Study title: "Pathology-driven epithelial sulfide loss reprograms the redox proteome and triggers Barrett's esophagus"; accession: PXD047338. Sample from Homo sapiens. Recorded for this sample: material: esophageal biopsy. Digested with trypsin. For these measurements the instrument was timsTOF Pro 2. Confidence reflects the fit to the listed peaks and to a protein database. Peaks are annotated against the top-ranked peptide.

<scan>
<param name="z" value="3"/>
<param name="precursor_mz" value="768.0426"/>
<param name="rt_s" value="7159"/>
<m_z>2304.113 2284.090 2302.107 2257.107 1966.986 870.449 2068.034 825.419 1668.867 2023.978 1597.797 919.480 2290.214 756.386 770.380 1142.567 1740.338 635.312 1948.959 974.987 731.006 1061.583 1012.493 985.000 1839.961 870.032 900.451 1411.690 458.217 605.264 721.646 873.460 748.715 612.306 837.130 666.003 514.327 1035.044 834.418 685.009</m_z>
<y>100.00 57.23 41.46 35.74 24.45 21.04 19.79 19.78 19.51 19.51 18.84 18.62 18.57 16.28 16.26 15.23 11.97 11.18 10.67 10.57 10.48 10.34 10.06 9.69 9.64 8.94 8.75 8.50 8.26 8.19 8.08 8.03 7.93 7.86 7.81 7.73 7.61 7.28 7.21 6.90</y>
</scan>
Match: not identified